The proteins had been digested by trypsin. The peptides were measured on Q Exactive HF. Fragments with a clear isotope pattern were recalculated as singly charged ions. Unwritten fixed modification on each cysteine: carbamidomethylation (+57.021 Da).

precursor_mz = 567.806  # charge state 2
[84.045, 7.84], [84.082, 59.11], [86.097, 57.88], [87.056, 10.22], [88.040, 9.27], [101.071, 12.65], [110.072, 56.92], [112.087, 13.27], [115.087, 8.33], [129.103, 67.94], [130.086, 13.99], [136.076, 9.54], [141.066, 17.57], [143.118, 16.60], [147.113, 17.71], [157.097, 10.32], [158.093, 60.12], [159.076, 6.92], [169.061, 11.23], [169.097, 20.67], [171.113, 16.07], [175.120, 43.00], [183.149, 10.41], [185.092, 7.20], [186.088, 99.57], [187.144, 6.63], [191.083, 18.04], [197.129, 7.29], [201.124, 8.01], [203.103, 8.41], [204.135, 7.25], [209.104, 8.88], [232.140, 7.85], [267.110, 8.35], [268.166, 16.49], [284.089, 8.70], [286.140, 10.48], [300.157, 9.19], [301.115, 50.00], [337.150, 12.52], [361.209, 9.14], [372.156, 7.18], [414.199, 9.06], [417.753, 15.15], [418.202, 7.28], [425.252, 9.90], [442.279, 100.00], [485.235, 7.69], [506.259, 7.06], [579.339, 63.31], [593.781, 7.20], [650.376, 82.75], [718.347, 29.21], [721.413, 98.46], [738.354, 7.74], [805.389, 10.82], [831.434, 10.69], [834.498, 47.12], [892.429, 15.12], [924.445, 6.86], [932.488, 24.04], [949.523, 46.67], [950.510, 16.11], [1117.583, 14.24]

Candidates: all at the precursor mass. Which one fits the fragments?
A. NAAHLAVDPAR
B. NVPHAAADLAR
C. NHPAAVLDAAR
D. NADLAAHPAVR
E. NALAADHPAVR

D, which is NADLAAHPAVR.

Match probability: 99%
Assignments:
y1	175.120
y4	442.279
y5	579.339
y6	650.376
y7	721.413
y7++	361.209
y8	834.498
y8++	417.753
y9	949.523
b2	186.088
b3	301.115
b4	414.199
b5	485.235
y4-NH3	425.252
b2-NH3	169.061
b3-NH3	284.089
a1	87.056
a2	158.093
int(AV-CO)	143.118
int(PA)	169.097
int(AV)	171.113
int(AH)	209.104
int(PAV)	268.166
int(ADL)	300.157
immonium L/I	86.097
immonium D	88.040
immonium H	110.072
immonium R-NH3	112.087